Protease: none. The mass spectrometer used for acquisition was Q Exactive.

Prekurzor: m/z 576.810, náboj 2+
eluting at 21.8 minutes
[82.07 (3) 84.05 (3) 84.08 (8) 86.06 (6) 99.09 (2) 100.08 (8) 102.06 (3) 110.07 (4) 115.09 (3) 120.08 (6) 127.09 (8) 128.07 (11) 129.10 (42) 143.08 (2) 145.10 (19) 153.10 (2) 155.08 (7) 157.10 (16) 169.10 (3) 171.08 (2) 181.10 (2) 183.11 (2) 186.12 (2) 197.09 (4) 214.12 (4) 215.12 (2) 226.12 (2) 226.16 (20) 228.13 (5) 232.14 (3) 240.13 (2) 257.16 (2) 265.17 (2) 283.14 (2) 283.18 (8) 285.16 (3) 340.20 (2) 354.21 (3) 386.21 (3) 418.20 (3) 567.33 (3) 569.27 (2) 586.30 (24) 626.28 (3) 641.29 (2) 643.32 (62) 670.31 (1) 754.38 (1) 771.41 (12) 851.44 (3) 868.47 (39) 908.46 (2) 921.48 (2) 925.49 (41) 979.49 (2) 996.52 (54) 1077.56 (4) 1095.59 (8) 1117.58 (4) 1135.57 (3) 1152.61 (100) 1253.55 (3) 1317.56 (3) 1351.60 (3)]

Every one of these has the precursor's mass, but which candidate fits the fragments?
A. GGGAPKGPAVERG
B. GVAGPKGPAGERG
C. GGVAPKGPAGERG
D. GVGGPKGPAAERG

The answer is B. Matching the b and y ions to the spectrum gives 4 for A, 15 for B, 13 for C and 7 for D.

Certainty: high, 99%
Peak assignments: 232.14 y2 | 418.20 y4 | 586.30 y6 | 643.32 y7 | 771.41 y8 | 386.21 y8(2+) | 868.47 y9 | 925.49 y10 | 996.52 y11 | 1095.59 y12 | 157.10 b2 | 228.13 b3 | 285.16 b4 | 567.33 b7 | 921.48 b11 | 215.12 y2-17 | 569.27 y6-17 | 626.28 y7-17 | 754.38 y8-17 | 851.44 y9-17 | 908.46 y10-17 | 979.49 y11-17 | 129.10 a2 | 257.16 a4 | 1152.61 precursor | 127.09 int GP-28 | 155.08 int GP | 169.10 int PA | 186.12 int KG | 226.16 int PK | 283.14 int GPAG | 283.18 int GPK | 340.20 int GPKG | 354.21 int AGPK | 84.05 immonium E-18 | 84.08 immonium K-17 | 102.06 immonium E